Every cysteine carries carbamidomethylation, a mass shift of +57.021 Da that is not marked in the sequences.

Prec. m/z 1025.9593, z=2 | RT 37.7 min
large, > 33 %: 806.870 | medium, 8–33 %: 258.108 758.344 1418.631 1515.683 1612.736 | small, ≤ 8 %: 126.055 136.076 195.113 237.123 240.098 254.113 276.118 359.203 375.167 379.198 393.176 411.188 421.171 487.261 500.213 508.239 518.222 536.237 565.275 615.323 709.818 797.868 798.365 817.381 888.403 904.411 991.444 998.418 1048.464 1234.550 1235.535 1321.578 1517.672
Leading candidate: SSTYPPPSWGSSSDQQPSR (99%)
Modifications: none
Theoretical neutral mass: 2049.9028 Da
Mass error: +0.6 ppm
Taxon: Homo sapiens
Measured neutral mass: 2049.904 Da
Peak assignments:
136.076 imm(Y)
195.113 internal PP
258.108 b3-H2O
276.118 b3
359.203 y3
379.198 internal PPPS
421.171 b4-H2O
487.261 y4
508.239 a5
518.222 b5-H2O
536.237 b5
565.275 internal PPPSW
615.323 y5
709.818 y13^2
758.344 y14^2
797.868 y15-H2O^2
798.365 y15-NH3^2
806.870 y15^2
817.381 b8
888.403 y16^2
904.411 y8
991.444 y9
1048.464 y10
1234.550 b12
1321.578 b13
1418.631 y13
1515.683 y14
1612.736 y15

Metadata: The sample material stems from Homo sapiens. Peptide fragmentation: HCD.